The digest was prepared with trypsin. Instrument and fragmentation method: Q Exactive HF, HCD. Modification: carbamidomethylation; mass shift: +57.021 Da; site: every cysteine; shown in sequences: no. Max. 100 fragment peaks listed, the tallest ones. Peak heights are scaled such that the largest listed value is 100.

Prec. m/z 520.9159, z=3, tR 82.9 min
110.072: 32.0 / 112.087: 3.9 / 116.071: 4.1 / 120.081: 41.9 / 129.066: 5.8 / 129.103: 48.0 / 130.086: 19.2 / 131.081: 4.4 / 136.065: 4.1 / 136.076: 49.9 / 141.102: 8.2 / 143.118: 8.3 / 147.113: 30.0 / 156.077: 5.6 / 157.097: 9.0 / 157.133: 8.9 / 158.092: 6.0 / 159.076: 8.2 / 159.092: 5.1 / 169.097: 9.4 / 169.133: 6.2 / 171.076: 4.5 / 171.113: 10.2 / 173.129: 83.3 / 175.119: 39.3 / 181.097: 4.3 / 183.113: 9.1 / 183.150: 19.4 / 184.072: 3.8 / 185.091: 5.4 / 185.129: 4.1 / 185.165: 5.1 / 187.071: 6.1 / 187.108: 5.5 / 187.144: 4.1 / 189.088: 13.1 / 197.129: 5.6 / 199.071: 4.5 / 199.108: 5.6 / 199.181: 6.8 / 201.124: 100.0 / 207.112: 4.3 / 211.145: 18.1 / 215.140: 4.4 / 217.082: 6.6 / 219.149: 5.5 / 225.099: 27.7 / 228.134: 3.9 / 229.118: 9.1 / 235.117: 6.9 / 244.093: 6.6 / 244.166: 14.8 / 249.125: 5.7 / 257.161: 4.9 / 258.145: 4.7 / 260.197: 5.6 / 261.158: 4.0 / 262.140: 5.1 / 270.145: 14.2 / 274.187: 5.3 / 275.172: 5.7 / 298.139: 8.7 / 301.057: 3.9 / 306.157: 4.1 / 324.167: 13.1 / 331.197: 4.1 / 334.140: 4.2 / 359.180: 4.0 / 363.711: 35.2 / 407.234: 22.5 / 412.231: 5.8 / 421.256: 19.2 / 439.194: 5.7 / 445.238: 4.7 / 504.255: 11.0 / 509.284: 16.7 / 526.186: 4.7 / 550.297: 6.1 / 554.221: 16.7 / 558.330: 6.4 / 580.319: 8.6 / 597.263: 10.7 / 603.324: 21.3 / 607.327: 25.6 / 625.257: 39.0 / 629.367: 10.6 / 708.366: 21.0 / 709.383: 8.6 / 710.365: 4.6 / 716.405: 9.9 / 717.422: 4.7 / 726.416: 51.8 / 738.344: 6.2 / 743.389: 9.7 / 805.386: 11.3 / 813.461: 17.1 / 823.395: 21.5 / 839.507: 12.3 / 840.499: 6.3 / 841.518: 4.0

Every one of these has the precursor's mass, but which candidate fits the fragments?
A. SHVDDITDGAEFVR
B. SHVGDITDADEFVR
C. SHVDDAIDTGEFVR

Option: C; peptide: SHVDDAIDTGEFVR.

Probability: 0.99
Identified fragments: 175.119 y1 | 274.187 y2 | 421.256 y3 | 550.297 y4 | 607.327 y5 | 708.366 y6 | 823.395 y7 | 225.099 b2 | 324.167 b3 | 439.194 b4 | 554.221 b5 | 625.257 b6 | 738.344 b7 | 158.092 y1-NH3 | 257.161 y2-NH3 | 805.386 y7-H2O | 306.157 b3-H2O | 597.263 a6 | 334.140 GEF internal | 110.072 Imm-H | 112.087 Imm-R-NH3 | 120.081 Imm-F